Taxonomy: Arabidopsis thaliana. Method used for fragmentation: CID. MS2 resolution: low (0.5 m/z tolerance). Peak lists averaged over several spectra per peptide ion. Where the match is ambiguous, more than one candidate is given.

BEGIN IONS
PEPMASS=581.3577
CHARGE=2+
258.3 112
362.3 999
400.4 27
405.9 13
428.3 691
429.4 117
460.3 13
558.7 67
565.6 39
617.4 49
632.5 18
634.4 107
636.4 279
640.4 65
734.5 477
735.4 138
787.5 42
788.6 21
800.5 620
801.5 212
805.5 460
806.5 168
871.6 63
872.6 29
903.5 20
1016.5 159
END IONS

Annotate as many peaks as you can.
362.3 y2 +AK(+144.10); 734.5 y6; 805.5 y7 +A; 258.3 b1 +(+144.10)-I; 428.3 b3 +VA; 800.5 b7; 871.6 b8 +A; 460.3 y3-NH3; 617.4 y5-H2O; 787.5 y7-H2O; 400.4 a3; 429.4 b3 iso1; 735.4 y6 iso1; 788.6 y7-H2O iso1; 801.5 b7 iso1; 806.5 y7 iso1; 872.6 b8 iso1

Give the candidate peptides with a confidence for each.
- (+144.10)-IVAVGTDAK(+144.10) - 0.99

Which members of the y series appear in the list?
y2, y6 and y7.